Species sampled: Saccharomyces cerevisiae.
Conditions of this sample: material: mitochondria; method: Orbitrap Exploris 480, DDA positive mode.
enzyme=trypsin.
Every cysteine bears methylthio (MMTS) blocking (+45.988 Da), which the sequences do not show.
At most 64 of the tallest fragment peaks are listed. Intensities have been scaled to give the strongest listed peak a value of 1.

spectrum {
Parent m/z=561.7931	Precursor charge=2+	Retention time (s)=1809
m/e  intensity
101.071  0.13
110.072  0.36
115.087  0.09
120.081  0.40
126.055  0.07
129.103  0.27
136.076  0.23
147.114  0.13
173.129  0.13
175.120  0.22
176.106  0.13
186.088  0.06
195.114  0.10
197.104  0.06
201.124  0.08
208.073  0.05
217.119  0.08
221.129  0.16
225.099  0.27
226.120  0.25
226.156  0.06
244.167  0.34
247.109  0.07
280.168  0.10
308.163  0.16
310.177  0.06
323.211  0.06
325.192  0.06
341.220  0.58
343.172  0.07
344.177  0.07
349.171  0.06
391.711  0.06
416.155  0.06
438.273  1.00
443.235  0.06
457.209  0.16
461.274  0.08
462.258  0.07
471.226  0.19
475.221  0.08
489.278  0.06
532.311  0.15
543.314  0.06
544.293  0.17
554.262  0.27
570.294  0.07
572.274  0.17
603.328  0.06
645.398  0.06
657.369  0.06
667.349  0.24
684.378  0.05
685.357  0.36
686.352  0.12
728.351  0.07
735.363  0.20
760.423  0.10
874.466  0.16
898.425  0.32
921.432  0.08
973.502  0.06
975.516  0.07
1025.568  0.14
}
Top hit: FTNDIASNIK - high, 90%
PTMs: none
Chemical formula: C49H79N13O17
Matched intensity: 16%
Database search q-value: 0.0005
Source protein: Putative redox protein FMP46, mitochondrial (FMP46, P36141)
Residues: 17-26
Protein's organism: Saccharomyces cerevisiae
Precursor neutral mass: 1121.572 Da
Order taken from the database: S7-I9
Fragment matches: 120.081 (Imm-F), 129.103 (y1-H2O), 221.129 (a2), 874.466 (y8), 532.311 (y5), 147.114 (y1), 760.423 (y7), 461.274 (y4), 975.516 (y9), 645.398 (y6)